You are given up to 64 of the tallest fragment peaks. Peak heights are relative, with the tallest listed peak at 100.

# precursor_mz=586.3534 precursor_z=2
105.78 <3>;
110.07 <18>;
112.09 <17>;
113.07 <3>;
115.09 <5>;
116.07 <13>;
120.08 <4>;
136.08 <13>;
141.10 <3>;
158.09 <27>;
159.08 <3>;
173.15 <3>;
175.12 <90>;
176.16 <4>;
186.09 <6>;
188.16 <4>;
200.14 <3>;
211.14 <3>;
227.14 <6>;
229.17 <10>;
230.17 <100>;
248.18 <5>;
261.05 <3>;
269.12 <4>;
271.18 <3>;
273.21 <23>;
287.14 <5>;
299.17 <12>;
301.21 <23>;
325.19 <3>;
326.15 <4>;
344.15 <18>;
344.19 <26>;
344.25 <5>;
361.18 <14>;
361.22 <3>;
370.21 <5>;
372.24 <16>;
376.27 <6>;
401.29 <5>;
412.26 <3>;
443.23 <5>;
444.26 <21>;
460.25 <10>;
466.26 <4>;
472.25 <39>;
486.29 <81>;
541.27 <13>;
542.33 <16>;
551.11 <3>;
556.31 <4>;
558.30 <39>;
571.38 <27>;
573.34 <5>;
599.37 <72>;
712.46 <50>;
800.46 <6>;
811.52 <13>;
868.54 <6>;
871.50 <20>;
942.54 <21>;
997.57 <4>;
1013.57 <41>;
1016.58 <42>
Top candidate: [TMT6plex]-AANILVGER (0.99)
Modified residues: a TMT 6/10/11-plex tag on the N-terminus
Calculated mass: 1170.6924 Da
Error: -0.1 ppm
From protein: Tyrosine-protein kinase Fgr (FGR, P09769)
Protein positions: 385-393
Precursor neutral mass: 1170.692 Da
Stretches of unproven order: none
Labelled peaks: immonium R-17 112.09 | y1-17 158.09 | y1 175.12 | int. AN 186.09 | intact tag 230.17 | a1 273.21 | y2-17 287.14 | int. ANI 299.17 | b1 301.21 | y3-17 344.15 | a2 344.25 | y3 361.18 | b2 372.24 | int. ANIL 412.26 | y4-17 443.23 | y4 460.25 | b3 486.29 | y5-17 556.31 | a4 571.38 | y5 573.34 | b4 599.37 | b5 712.46 | y7 800.46 | b6 811.52 | b7 868.54 | y8 871.50

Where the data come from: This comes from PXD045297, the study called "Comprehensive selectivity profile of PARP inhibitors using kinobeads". The sample originates from Homo sapiens. Recorded for this sample: material: lysate mix of HEK293, K-562, HepG2 cells and placenta; method: kinobeads pull-down, TMT labelled. Digestion of the proteins employed trypsin.